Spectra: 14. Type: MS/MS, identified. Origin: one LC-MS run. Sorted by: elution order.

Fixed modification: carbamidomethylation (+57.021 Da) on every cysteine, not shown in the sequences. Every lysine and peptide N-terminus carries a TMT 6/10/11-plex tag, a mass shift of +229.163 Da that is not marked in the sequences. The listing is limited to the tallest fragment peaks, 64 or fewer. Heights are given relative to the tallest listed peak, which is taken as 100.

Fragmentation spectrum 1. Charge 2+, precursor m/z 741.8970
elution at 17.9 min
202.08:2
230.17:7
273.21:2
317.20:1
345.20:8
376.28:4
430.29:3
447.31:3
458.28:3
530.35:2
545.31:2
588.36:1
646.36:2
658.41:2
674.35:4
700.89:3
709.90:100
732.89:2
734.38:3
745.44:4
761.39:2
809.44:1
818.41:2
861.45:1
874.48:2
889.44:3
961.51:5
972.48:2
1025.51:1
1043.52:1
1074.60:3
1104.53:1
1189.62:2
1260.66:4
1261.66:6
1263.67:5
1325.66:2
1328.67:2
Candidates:
1. DISESGAM(+15.99)AK | 99%
Measured neutral mass: 1481.779 Da
Order not fixed by the main ion series: none
Explained peaks:
tag ion	230.17
a1	317.20
b1	345.20
y1	376.28
a2	430.29
y2	447.31
b2	458.28
y3-CH4SO	530.35
b3	545.31
a4	646.36
y5-CH4SO	658.41
b4	674.35
prec-CH4SO++	709.90
prec-H2O++	732.89
y6-CH4SO	745.44
b5	761.39
y6	809.44
b6	818.41
a7	861.45
y7-CH4SO	874.48
b7	889.44
y8-CH4SO	961.51
b8-CH4SO	972.48
y8	1025.51
b9-CH4SO	1043.52
y9-CH4SO	1074.60

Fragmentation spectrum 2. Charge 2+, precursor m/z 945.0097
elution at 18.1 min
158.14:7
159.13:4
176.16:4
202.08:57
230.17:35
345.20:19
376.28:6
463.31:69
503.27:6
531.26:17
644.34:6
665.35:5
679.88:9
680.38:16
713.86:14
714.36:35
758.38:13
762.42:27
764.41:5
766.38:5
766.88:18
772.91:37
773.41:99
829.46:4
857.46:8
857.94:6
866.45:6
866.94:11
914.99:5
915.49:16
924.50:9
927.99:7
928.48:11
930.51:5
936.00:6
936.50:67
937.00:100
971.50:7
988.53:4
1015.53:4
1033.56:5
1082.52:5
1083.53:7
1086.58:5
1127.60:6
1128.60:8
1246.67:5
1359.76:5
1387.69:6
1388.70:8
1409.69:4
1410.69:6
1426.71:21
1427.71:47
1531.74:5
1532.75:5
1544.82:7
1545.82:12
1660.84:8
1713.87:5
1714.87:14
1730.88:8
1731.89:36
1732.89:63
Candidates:
1. DGELNVNRPSDSK | 99%
Measured neutral mass: 1888.005 Da
Order not fixed by the main ion series: G2-E3, P9-D11
Explained peaks:
tag ion	230.17
b1	345.20
y1	376.28
y2	463.31
a3	503.27
b3	531.26
b4	644.34
y10++	679.88
b11++	713.86
b5	758.38
y5	762.42
y12++	772.91
a6	829.46
b6	857.46
prec-H2O++	936.00
prec-NH3++	936.50
prec-NH3++ 13C	937.00
b7	971.50
y7-NH3	1015.53
b8	1127.60
b8 13C	1128.60
b11-NH3	1409.69
b11-NH3 13C	1410.69
b11	1426.71
y12	1544.82
y12 13C	1545.82

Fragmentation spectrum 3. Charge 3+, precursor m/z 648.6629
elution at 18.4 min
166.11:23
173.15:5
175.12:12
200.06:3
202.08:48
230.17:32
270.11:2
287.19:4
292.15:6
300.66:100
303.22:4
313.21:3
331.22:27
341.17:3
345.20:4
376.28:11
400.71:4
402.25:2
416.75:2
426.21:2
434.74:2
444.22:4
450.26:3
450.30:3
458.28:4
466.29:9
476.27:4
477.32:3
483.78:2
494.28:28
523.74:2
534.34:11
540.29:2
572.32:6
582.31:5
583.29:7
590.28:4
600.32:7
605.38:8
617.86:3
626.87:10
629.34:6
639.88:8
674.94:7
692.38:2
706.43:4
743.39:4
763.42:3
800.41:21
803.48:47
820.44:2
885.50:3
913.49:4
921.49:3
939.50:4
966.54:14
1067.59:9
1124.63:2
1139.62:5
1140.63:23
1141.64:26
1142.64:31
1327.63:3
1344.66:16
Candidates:
1. DLNGNGITGSADPGDRR | 99%
Measured neutral mass: 1942.967 Da
Order not fixed by the main ion series: T8-D12, P13-D15
Explained peaks:
y2++	166.11
y1	175.12
tag ion	230.17
int. DPG	270.11
y5-NH3++	292.15
y5++	300.66
y2-H2O	313.21
y2	331.22
b1	345.20
int. PGDR	426.21
b2	458.28
b3	572.32
y5-H2O	582.31
y5-NH3	583.29
y5	600.32
b4	629.34
b5	743.39
b6	800.41
a7	885.50
b7	913.49
b12-NH3	1327.63
b12	1344.66

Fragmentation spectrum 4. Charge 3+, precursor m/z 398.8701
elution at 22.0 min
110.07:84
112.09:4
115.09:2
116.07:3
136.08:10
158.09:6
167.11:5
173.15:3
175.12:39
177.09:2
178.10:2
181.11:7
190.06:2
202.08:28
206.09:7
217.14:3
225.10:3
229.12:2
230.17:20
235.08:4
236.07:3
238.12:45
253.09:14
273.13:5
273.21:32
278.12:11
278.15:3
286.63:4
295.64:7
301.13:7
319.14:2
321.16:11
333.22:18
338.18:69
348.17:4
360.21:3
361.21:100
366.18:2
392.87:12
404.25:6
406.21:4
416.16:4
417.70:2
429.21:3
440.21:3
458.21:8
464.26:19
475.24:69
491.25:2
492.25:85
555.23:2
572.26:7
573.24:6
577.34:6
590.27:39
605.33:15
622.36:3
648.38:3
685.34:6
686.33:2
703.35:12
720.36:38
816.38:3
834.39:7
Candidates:
1. MMLDHYR | 99%
Measured neutral mass: 1193.588 Da
Order not fixed by the main ion series: none
Explained peaks:
H immonium	110.07
R-NH3 immonium	112.09
Y immonium	136.08
y1-NH3	158.09
y1	175.12
int. DH-CO	225.10
int. LD	229.12
tag ion	230.17
y3++	238.12
int. DH	253.09
int. HY-CO	273.13
y4-H2O++	286.63
y4++	295.64
int. HY	301.13
y2-NH3	321.16
a1	333.22
y2	338.18
b1	361.21
int. LDH	366.18
prec-H2O+++	392.87
int. DHY	416.16
y6++	417.70
b5++	429.21
y3-NH3	458.21
a2	464.26
y3	475.24
b2	492.25
y4-H2O	572.26
y4-NH3	573.24
a3	577.34
y4	590.27
b3	605.33
y5-H2O	685.34
y5	703.35
b4	720.36
y6-H2O	816.38
y6	834.39

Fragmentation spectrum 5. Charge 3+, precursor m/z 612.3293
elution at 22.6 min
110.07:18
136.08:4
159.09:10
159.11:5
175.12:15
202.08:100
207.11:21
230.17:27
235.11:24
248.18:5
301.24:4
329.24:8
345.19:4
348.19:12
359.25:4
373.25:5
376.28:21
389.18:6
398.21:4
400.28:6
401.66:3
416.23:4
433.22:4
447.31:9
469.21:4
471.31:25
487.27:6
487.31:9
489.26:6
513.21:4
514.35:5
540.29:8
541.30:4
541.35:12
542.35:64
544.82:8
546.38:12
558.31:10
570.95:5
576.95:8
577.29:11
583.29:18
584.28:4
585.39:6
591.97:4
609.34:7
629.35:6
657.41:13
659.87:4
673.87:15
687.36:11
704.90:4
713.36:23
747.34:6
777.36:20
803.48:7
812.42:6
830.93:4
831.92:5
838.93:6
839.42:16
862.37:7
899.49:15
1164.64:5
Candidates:
1. KGTLDDEEWQR | 90%
Measured neutral mass: 1833.966 Da
Order not fixed by the main ion series: K1-T3, L4-D5, W9-Q10
Explained peaks:
W immonium	159.09
y1	175.12
tag ion	230.17
b3++	373.25
b5++	487.31
y3	489.26
b6++	544.82
b7++	609.34
b8++	673.87
y5	747.34
b10++	830.93
y6	862.37

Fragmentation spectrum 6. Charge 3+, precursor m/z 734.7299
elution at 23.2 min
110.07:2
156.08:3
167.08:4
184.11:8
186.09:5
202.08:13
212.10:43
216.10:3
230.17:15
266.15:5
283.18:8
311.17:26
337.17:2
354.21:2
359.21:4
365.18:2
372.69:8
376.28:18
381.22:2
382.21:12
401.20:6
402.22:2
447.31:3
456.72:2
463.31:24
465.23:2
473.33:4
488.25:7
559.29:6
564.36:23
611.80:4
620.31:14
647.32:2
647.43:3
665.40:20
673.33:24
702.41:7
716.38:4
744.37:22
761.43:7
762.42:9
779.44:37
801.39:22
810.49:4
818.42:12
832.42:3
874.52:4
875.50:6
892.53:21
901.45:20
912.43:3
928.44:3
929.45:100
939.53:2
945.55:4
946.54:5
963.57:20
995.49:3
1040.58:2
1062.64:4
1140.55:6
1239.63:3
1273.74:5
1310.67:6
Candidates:
1. EEANAGQPNVALNTTSK | 99%
Measured neutral mass: 2201.168 Da
Order not fixed by the main ion series: P8-N9
Explained peaks:
int. PN-CO	184.11
int. AN	186.09
int. PN	212.10
int. NT	216.10
tag ion	230.17
int. PNV	311.17
b1	359.21
y1	376.28
y5-H2O++	381.22
int. PNVA	382.21
y2	463.31
b2	488.25
b3	559.29
y3	564.36
y4	665.40
b4	673.33
a5	716.38
b5	744.37
y5-H2O	761.43
y5-NH3	762.42
y5	779.44
b6	801.39
y6-H2O	874.52
y6-NH3	875.50
y6	892.53
a7	901.45
b7-NH3	912.43
b7	929.45
y7-H2O	945.55
y7-NH3	946.54
y7	963.57
y8	1062.64
b9	1140.55
y10	1273.74

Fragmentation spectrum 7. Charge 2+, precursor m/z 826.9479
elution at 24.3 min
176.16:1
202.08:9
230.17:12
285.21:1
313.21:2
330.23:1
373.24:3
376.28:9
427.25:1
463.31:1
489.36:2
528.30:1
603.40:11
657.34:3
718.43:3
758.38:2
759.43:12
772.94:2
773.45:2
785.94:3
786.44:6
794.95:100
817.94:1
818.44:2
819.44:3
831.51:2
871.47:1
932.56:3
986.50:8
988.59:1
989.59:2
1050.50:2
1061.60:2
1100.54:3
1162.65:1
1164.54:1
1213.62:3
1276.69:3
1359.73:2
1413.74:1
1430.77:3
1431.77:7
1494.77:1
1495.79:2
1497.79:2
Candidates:
1. M(+15.99)NTETIDNIK | 99%
Measured neutral mass: 1651.881 Da
Order not fixed by the main ion series: none
Explained peaks:
tag ion	230.17
y1	376.28
b2-CH4SO	427.25
y2	489.36
b3-CH4SO	528.30
y3	603.40
b4-CH4SO	657.34
y4	718.43
prec-CH4SO++	794.95
prec-H2O++	817.94
prec-NH3++	818.44
y5	831.51
b6-CH4SO	871.47
y6	932.56
b7-CH4SO	986.50
b7	1050.50
y7	1061.60
b8-CH4SO	1100.54
y8	1162.65
b8	1164.54
b9-CH4SO	1213.62
y9	1276.69

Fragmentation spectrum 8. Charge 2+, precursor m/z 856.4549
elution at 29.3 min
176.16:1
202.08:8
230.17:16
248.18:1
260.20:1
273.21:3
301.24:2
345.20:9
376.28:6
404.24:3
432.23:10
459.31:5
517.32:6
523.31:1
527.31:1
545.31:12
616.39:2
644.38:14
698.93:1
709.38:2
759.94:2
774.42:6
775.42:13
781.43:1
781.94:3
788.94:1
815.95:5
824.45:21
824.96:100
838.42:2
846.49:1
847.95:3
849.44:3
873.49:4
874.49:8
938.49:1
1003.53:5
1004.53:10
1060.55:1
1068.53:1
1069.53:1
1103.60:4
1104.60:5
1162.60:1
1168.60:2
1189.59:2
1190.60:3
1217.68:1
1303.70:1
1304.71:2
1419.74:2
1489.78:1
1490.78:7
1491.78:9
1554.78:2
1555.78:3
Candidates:
1. DSIVMVEGEM(+15.99)K | 99%
Measured neutral mass: 1710.895 Da
Order not fixed by the main ion series: none
Explained peaks:
tag ion	230.17
b1	345.20
y1	376.28
a2	404.24
b2	432.23
y2-CH4SO	459.31
a3	517.32
y2	523.31
b3-H2O	527.31
b3	545.31
a4	616.39
b4	644.38
y4	709.38
y5-CH4SO	774.42
b5	775.42
prec-CH4SO++	824.45
y5	838.42
a6	846.49
prec-NH3++	847.95
y6-CH4SO	873.49
b6	874.49
b7	1003.53
y7-CH4SO	1004.53
b8	1060.55
y7	1068.53
y7 13C	1069.53
y8-CH4SO	1103.60
y8-CH4SO 13C	1104.60
b9	1189.59
b9 13C	1190.60

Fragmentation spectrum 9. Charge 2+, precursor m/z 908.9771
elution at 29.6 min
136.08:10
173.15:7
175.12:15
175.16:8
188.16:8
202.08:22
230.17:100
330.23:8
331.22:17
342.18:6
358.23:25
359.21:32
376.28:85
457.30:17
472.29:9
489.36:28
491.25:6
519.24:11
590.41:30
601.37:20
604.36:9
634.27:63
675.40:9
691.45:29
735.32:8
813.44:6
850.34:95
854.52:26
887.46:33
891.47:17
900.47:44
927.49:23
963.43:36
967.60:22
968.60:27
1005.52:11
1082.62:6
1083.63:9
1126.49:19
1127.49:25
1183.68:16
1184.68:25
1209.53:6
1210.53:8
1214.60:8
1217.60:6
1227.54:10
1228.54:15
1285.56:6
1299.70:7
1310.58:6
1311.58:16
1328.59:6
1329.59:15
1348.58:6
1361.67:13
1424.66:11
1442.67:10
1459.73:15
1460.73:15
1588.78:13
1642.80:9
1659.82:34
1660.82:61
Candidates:
1. ECDTDIYTTIK | 99%
Measured neutral mass: 1815.940 Da
Order not fixed by the main ion series: none
Explained peaks:
Y immonium	136.08
tag ion	230.17
a1	331.22
b1	359.21
y1	376.28
y2	489.36
a2	491.25
b2	519.24
y3	590.41
b3	634.27
y4	691.45
b4	735.32
b5	850.34
y5	854.52
b6	963.43
y6	967.60
y6 13C	968.60
y7	1082.62
b7	1126.49
b7 13C	1127.49
y8	1183.68
b8-H2O	1209.53
b8-H2O 13C	1210.53
b8	1227.54
b9-H2O	1310.58
b9	1328.59

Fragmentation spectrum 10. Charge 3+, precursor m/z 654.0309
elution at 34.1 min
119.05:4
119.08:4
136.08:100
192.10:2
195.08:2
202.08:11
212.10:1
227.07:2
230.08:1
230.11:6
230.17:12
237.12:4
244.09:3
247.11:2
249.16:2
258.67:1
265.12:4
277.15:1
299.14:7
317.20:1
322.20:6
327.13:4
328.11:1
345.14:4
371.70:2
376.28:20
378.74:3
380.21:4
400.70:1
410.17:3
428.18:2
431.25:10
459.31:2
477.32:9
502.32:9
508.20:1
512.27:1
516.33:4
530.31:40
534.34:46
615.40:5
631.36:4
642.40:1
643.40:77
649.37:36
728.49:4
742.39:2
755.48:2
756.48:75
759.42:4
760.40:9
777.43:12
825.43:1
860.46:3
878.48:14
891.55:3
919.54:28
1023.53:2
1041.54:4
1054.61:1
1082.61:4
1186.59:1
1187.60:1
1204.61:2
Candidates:
1. SNVLIYYTQDGTK | 99%
Measured neutral mass: 1959.071 Da
Order not fixed by the main ion series: none
Explained peaks:
Y immonium	136.08
int. TQ-H2O	212.10
int. TQ	230.11
tag ion	230.17
int. YT-CO	237.12
int. QD	244.09
int. YT-H2O	247.11
int. IY-CO	249.16
y3-H2O++	258.67
int. YT	265.12
int. IY	277.15
int. YY-CO	299.14
b1	317.20
int. YY	327.13
int. TQD	345.14
y1	376.28
y5-H2O++	380.21
int. YYT-H2O	410.17
int. YYT	428.18
b2	431.25
y2-H2O	459.31
y2	477.32
a3	502.32
int. YTQD	508.20
y7-H2O++	512.27
y3-H2O	516.33
b3	530.31
y3	534.34
a4	615.40
y4-H2O	631.36
b4	643.40
y4	649.37
a5	728.49
b5	756.48
y5-H2O	759.42
y5-NH3	760.40
y5	777.43
y6-H2O	860.46
y6	878.48
a6	891.55
b6	919.54
y7-H2O	1023.53
y7	1041.54
a7	1054.61
b7	1082.61
y8-H2O	1186.59
y8-H2O 13C	1187.60
y8	1204.61

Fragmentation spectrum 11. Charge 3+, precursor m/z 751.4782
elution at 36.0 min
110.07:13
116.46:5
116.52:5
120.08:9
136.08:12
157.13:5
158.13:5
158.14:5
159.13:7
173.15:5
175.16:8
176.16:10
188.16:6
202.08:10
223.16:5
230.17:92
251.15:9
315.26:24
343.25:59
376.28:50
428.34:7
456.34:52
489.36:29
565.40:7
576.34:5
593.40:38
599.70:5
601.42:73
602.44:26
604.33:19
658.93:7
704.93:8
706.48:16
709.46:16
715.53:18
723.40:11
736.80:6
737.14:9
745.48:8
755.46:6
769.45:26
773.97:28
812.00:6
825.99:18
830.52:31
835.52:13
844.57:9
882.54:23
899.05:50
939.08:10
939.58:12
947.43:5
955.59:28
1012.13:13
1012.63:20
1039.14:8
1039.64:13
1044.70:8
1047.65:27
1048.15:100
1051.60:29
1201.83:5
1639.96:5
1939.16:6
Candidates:
1. LIHIETDKEIIIK | 99%
Measured neutral mass: 2251.413 Da
Order not fixed by the main ion series: none
Explained peaks:
H immonium	110.07
int. IH-CO	223.16
tag ion	230.17
int. IH	251.15
a1	315.26
b1	343.25
y1	376.28
a2	428.34
b2	456.34
y2	489.36
a3	565.40
b3	593.40
y11+++	599.70
y6++	601.42
y3	602.44
y7++	658.93
b8++	704.93
b4	706.48
y8++	709.46
y4	715.53
prec-H2O+++	745.48
b9++	769.45
y9++	773.97
b10++	825.99
y10++	830.52
b5	835.52
y5	844.57
b11++	882.54
y11++	899.05
b12++	939.08
b12++ 13C	939.58
y12++	955.59
b7	1051.60
y6	1201.83

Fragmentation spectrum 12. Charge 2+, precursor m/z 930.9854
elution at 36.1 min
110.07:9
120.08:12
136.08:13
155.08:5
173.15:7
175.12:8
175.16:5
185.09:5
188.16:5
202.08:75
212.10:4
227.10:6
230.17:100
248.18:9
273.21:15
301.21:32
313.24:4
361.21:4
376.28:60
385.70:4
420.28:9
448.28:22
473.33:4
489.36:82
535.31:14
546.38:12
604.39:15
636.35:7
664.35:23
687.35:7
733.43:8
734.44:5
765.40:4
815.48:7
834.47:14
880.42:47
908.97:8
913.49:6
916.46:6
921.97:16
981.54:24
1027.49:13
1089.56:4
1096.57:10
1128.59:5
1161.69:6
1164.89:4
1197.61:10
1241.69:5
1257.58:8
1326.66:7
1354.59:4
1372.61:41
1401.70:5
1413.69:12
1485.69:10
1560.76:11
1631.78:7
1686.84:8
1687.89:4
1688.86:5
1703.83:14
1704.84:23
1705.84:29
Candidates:
1. AFSETDFTEDLK | 99%
Measured neutral mass: 1859.956 Da
Order not fixed by the main ion series: none
Explained peaks:
F immonium	120.08
tag ion	230.17
a1	273.21
b1	301.21
y1	376.28
a2	420.28
b2	448.28
y2	489.36
b3	535.31
y3	604.39
a4	636.35
b4	664.35
y4	733.43
b5	765.40
y5	834.47
b6	880.42
prec-H2O++	921.97
y6	981.54
b7	1027.49
y7	1096.57
y8	1197.61
b9	1257.58
y9	1326.66
b10-H2O	1354.59
b10	1372.61
y10	1413.69
b11	1485.69
y11	1560.76

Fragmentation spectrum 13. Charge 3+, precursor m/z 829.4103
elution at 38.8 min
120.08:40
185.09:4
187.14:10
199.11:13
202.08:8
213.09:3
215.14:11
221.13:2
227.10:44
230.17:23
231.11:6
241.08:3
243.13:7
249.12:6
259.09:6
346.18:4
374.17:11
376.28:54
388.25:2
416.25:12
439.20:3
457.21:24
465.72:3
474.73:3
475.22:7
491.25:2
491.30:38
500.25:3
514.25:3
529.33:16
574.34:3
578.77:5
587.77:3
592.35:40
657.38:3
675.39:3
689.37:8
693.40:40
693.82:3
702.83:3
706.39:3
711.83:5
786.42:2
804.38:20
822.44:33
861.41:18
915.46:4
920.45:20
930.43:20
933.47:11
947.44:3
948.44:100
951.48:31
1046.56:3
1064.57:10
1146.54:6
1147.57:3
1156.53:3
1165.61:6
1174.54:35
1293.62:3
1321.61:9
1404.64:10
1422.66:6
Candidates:
1. WICDGSPEFTLEETTDK | 99%
Measured neutral mass: 2485.209 Da
Order not fixed by the main ion series: P7-E8
Explained peaks:
F immonium	120.08
int. SP	185.09
int. TL-CO	187.14
int. PE-CO	199.11
int. TL	215.14
int. FT-CO	221.13
int. PE	227.10
tag ion	230.17
int. FT-H2O	231.11
int. EE-H2O	241.08
int. LE	243.13
int. FT	249.12
int. EE	259.09
int. PEF	374.17
y1	376.28
a1	388.25
b1	416.25
int. PEFT	475.22
int. EFTL	491.25
y2	491.30
b2	529.33
y3-H2O	574.34
y3	592.35
y4-H2O	675.39
b3	689.37
y4	693.40
b4	804.38
y5	822.44
b5	861.41
a6	920.45
b6-H2O	930.43
y6-H2O	933.47
b6	948.44
y6	951.48
y7-H2O	1046.56
y7	1064.57
a8	1146.54
b8-H2O	1156.53
y8	1165.61
b8	1174.54
a9	1293.62
b9	1321.61
b10-H2O	1404.64
b10	1422.66

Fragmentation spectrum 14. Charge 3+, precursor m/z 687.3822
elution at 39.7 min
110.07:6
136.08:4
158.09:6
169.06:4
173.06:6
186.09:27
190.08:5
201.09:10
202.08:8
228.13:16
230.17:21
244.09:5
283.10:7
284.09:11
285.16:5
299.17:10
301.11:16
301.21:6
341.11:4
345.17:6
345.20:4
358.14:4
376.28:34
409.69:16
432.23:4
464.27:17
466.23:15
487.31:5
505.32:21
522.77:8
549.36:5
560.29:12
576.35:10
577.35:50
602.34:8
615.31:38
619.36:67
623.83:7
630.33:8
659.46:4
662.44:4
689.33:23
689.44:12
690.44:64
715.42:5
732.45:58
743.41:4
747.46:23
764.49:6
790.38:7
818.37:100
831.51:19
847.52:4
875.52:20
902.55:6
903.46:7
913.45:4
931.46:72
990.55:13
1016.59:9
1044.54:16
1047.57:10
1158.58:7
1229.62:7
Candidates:
1. DSQEEIINAVINEK | 99%
Measured neutral mass: 2059.125 Da
Order not fixed by the main ion series: none
Explained peaks:
int. NA-CO	158.09
int. NA	186.09
int. IN	228.13
tag ion	230.17
int. NE	244.09
int. NAV	285.16
int. INA	299.17
b1	345.20
y1	376.28
b2	432.23
y2-H2O	487.31
y2	505.32
b3	560.29
y3-NH3	602.34
y3	619.36
b4	689.33
y4-NH3	715.42
y4	732.45
a5	790.38
b5	818.37
y5	831.51
y6	902.55
a6	903.46
b6-H2O	913.45
b6	931.46
y7	1016.59
b7	1044.54
b8	1158.58
b9	1229.62

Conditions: Sample: Chryseobacterium sp. P567. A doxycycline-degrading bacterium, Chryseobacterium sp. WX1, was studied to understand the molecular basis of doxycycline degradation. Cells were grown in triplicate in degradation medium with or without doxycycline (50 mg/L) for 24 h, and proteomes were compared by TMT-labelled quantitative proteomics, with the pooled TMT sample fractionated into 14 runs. Experimental condition: strain: WX1; material: cells; time: 24 h; medium: doxycycline degradation medium. Digestion of the proteins employed trypsin. Fragmentation by HCD; spectra measured on Orbitrap Exploris 480.